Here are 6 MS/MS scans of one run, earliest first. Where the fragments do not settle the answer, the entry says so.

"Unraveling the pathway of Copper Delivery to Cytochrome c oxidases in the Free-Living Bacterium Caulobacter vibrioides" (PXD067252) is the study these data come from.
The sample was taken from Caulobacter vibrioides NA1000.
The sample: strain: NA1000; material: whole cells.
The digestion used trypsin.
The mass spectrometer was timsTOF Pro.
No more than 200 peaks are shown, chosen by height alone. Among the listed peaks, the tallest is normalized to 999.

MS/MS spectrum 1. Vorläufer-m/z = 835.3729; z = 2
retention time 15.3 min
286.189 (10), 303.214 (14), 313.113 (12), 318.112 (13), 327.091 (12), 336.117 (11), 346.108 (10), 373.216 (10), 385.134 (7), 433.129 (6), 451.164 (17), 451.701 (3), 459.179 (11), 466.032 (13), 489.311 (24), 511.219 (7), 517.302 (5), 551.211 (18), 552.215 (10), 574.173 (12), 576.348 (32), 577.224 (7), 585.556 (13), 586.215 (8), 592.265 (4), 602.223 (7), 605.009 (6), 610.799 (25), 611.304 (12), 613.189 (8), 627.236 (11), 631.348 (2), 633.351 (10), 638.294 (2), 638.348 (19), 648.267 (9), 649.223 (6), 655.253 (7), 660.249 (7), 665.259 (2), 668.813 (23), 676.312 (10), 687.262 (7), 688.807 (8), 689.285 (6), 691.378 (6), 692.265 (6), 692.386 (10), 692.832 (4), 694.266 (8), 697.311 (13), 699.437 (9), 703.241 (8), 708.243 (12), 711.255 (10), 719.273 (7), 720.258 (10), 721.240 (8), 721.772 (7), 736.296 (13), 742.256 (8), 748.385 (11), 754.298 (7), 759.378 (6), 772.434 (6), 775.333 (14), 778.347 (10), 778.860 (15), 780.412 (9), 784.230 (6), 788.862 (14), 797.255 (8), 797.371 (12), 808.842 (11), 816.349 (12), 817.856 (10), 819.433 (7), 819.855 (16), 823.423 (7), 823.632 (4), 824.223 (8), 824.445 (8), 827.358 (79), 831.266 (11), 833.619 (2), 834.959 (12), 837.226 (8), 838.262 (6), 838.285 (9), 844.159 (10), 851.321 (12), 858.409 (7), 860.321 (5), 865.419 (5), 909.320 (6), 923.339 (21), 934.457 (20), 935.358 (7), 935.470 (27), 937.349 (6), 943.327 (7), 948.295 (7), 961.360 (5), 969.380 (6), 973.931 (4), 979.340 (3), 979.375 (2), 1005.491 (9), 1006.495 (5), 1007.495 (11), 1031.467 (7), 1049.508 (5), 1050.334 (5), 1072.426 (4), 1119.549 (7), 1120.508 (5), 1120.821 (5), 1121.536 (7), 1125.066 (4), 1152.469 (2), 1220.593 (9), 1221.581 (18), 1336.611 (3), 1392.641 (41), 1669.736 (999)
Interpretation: NYGDTNADAGDSVSKR (fairly confident, 90%)
Calculated monoisotopic mass: 1668.7340 Da; Explained intensity: 59%; Organism: Caulobacter vibrioides
Explained peaks:
mz,ion
1669.736,p
1392.641,y14
576.348,y5
610.799,y12++
489.311,y4
934.457,y9
551.211,b5
303.214,y2
318.112,b3-NH3
736.296,b7
851.321,b8
611.304,y12++ iso1
748.385,y7
373.216,y3-NH3
778.347,y15++
286.189,y2-NH3
552.215,b5 iso1
1220.593,y12
1005.491,y10
719.273,b7-NH3
819.433,y8
1119.549,y11
691.378,y6
433.129,b4-NH3
961.360,b10-H2O
1006.495,y10 iso1
665.259,b6
979.375,b10

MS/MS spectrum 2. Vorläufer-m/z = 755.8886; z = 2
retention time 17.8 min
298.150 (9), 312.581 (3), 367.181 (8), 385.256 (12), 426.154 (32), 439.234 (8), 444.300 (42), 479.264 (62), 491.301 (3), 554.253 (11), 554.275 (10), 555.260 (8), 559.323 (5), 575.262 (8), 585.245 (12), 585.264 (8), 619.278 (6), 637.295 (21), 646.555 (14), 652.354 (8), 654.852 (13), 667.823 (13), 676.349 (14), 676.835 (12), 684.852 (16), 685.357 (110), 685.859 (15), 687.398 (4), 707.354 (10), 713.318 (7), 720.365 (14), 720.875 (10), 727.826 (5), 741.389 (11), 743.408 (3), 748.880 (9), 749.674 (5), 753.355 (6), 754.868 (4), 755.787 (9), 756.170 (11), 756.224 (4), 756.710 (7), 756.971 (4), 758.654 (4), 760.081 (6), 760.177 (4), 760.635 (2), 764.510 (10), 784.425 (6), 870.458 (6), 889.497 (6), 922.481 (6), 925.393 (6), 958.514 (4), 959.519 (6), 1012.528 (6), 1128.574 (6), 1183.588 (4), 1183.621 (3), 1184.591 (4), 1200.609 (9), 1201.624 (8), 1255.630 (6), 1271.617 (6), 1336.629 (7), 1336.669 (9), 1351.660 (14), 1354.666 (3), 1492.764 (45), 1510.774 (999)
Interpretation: AAPAGADAQAQDLRR (fairly confident, 90%)
Calculated monoisotopic mass: 1509.7648 Da; Explained intensity: 13%; Organism: Caulobacter vibrioides
Explained peaks:
mz,ion
479.264,y8++
444.300,y3
684.852,y13++
720.365,y14++
1351.660,y13-NH3
554.253,b7
741.389,y6-NH3
1200.609,y11
1336.669,b14
555.260,b7 iso1
439.234,b6
1271.617,y12
753.355,b9
559.323,y4
1184.591,y11-NH3 iso1
1183.588,y11-NH3

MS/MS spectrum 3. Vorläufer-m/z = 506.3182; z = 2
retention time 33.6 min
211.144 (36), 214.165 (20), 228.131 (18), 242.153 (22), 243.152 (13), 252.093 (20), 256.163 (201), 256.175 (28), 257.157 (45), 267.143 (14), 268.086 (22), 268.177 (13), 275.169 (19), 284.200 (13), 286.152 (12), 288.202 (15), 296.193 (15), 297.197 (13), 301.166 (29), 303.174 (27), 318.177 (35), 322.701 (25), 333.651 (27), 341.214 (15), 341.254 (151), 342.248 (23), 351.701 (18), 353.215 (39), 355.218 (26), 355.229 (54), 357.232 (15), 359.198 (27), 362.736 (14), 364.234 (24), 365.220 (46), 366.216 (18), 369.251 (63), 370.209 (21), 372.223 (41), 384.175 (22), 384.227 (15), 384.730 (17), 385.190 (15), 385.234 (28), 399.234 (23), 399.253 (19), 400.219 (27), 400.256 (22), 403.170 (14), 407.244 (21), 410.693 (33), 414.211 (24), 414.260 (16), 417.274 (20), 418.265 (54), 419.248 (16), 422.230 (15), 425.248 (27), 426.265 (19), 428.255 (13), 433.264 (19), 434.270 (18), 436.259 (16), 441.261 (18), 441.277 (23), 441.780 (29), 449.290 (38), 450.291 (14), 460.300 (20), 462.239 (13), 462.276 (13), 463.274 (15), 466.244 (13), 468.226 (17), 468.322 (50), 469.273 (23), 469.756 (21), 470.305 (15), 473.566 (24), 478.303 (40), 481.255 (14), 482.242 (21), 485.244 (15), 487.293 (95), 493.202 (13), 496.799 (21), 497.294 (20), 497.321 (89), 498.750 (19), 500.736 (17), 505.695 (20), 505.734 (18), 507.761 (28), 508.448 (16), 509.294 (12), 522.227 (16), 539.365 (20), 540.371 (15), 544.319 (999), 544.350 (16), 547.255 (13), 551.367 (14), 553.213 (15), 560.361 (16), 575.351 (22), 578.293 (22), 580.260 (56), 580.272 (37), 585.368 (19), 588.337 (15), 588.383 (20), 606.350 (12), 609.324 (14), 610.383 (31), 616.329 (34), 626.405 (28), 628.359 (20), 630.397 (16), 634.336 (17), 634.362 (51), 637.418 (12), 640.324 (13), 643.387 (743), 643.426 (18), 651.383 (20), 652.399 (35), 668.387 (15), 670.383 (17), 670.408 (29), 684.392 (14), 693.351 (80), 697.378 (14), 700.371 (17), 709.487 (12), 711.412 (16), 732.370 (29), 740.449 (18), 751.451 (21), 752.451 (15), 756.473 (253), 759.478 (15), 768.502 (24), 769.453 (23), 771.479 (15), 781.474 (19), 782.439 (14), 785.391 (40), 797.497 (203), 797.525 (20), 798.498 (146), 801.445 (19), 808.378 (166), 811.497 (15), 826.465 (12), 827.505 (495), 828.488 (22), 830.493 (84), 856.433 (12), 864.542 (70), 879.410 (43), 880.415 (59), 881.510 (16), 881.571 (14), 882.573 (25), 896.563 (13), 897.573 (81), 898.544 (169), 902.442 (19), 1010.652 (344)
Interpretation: LAALVGAIQR (confident, 99%)
Calculated monoisotopic mass: 1010.6237 Da; Explained intensity: 45%; Organism: Caulobacter vibrioides
Explained peaks:
mz,ion
544.319,y5
643.387,y6
827.505,y8
756.473,y7
256.163,b3
898.544,y9
341.254,a4
487.293,y4
497.321,p-H2O++
369.251,b4
468.322,b5
303.174,y2
399.234,y3-NH3
370.209,internal-GAIQ
441.261,y9-NH3++
414.260,y8++
881.510,y9-NH3
286.152,y2-NH3

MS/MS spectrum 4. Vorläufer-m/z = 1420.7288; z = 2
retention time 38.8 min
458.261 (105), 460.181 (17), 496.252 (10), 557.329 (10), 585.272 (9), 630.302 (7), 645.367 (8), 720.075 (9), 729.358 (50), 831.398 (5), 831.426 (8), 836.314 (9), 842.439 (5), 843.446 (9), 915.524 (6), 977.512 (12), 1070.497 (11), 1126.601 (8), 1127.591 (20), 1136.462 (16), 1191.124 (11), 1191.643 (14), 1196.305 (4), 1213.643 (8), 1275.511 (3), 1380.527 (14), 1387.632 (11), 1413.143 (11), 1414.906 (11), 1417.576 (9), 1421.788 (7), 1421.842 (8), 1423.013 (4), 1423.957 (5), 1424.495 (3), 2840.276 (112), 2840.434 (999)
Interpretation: IAC[Carbamidomethyl]DGLVIVGQSSVDQAPVTGESVPVDK (tentative, 60%)
Explained peaks:
mz,ion
2840.434,p
458.261,y4
729.358,b7
1127.591,y11
460.181,b4
1191.124,y24++
557.329,y5
1126.601,b11
842.439,b8

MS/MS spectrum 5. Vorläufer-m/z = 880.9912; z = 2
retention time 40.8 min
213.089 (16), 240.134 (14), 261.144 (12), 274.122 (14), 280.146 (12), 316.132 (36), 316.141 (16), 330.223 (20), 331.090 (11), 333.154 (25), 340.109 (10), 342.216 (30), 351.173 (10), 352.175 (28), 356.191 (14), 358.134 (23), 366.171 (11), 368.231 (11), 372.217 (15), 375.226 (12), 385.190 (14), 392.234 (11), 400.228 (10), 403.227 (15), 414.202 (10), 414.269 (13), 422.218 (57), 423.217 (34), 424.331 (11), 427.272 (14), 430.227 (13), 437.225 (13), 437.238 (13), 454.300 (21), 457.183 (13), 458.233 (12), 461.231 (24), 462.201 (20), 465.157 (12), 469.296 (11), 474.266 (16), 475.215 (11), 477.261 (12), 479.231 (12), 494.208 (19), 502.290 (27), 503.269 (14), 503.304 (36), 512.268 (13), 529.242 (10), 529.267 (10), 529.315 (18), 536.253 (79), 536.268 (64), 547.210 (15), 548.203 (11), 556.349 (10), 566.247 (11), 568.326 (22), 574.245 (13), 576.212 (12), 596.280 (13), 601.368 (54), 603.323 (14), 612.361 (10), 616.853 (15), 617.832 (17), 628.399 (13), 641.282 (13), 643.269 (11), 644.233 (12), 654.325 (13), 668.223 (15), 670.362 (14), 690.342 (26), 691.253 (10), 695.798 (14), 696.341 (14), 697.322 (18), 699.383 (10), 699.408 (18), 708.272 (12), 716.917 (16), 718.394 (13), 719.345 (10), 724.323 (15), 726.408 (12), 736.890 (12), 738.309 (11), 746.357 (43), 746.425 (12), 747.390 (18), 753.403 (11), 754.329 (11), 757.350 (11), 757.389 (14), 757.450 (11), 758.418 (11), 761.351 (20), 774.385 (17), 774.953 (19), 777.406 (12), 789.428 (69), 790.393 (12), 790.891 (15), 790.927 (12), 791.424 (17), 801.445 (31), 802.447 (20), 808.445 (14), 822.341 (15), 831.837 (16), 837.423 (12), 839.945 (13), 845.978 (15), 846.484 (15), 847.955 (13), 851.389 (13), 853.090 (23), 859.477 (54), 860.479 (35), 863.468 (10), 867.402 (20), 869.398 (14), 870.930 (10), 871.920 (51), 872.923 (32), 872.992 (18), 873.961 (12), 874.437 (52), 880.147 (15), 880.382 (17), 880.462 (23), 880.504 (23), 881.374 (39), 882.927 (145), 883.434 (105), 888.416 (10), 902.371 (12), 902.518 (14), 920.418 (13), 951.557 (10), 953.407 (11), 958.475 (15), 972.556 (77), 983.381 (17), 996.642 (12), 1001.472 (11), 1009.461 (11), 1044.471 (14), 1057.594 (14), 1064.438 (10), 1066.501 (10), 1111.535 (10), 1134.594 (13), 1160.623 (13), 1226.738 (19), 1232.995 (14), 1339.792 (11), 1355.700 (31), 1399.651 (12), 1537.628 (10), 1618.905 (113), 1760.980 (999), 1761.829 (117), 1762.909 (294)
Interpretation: AAHAAGGPLLIPAFAVER (fairly confident, 90%)
Calculated monoisotopic mass: 1759.9733 Da; Explained intensity: 36%; Organism: Caulobacter vibrioides
Explained peaks:
mz,ion
1760.980,p
1618.905,y16
536.253,b7
972.556,b11
789.428,y7
422.218,b5
859.477,b10
860.479,b10 iso1
423.217,b5 iso1
801.445,y16-NH3++
461.231,b6-H2O
474.266,y4
403.227,y3
603.323,y5-H2O
902.518,y8
479.231,b6
1339.792,y13
351.173,b4

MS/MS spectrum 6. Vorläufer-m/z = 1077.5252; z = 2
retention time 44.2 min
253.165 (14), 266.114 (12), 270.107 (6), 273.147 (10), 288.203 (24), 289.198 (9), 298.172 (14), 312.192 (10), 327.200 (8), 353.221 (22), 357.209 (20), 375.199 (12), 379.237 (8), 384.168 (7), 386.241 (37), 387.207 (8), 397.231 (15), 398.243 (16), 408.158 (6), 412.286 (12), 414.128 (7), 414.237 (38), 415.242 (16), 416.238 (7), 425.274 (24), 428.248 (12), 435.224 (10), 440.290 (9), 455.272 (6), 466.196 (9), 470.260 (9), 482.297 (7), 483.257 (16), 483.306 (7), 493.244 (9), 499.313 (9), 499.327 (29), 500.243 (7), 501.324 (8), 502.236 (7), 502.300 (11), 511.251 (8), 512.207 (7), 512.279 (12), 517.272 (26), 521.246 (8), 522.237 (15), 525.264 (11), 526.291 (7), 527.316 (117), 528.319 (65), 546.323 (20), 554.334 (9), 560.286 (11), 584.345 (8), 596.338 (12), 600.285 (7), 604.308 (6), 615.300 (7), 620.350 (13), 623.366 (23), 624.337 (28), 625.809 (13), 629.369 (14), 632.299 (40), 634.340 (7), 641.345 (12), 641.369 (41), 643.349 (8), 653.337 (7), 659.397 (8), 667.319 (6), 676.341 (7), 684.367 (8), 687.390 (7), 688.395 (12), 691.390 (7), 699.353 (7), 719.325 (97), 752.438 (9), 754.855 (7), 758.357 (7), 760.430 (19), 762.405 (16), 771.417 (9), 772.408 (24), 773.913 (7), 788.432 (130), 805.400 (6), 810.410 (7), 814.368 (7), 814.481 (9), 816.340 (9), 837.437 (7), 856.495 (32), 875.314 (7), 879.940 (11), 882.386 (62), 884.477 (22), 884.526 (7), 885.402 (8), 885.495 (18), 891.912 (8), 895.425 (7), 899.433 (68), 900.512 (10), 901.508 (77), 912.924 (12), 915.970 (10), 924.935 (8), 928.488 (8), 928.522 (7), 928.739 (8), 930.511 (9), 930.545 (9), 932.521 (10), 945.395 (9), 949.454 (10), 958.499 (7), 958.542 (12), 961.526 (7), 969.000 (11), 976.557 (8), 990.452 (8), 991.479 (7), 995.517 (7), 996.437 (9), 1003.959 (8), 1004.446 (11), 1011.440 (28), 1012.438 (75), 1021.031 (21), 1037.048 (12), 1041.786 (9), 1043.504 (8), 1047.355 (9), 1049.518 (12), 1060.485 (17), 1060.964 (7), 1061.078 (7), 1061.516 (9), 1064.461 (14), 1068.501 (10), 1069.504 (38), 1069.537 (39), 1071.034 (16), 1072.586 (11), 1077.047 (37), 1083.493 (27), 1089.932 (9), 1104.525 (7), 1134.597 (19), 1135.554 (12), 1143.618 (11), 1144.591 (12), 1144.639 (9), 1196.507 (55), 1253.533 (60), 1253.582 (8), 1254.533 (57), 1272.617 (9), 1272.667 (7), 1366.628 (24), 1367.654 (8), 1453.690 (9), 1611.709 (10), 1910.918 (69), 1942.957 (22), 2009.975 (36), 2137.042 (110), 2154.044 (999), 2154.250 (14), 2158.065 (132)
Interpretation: SGVLGINFLGNAEYSDNDLR (confident, 99%)
Calculated monoisotopic mass: 2153.0389 Da; Explained intensity: 57%; Organism: Caulobacter vibrioides
Explained peaks:
mz,ion
2154.044,p
788.432,b8
527.316,b6
719.325,y6
901.508,b9
1910.918,y17
899.433,y16++
528.319,b6 iso1
882.386,y7
1253.533,y11
1254.533,y11 iso1
1196.507,y10
641.369,b7
632.299,y5
414.237,b5
386.241,a5
2009.975,y18
499.327,a6
1011.440,y8
624.337,b7-NH3
517.272,y4
288.203,y2
1366.628,y12
884.477,b9-NH3
357.209,b4
760.430,a8
415.242,b5 iso1
1064.461,y9-H2O
958.542,b10
1143.618,b12
1072.586,b11
1068.501,p-H2O++
930.545,a10
771.417,b8-NH3
327.200,internal-GVLG
500.243,y4-NH3
814.368,y14++
1272.667,b13